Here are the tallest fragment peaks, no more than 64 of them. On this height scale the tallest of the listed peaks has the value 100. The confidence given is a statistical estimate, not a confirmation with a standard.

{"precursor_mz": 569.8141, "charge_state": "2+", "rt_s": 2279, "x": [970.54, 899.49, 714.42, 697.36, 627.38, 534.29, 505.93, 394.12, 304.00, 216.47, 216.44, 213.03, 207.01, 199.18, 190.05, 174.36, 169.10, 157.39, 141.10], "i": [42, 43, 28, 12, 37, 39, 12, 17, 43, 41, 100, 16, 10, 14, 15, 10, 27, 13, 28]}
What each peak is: 627.38 [y5] | 714.42 [y6 +S] | 899.49 [y8 +GQ] | 970.54 [y9 +A] | 534.29 [y10++ +P] | 169.10 [b2 +AP] | 141.10 [a2]
Candidate sequences:
- APAGQSPELLR - 0.99
Mods: none
Monoisotopic mass: 1137.6142 Da
Precursor mass error: -0.5 ppm
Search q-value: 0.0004
Protein match: Protein adenylyltransferase SelO-1, mitochondrial (selenoo1, Q1LVN8)
Location: 154-164

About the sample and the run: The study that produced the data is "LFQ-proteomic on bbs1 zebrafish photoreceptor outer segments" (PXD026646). The analysed material came from Danio rerio. Conditions of this sample: material: photoreceptor outer segments (retina); genotype: bbs1 knockout; time: adult, 5 months; extract: sucrose gradient enriched outer segments. The enzyme used for digestion was trypsin. How were the spectra acquired? On Q Exactive HF, using HCD.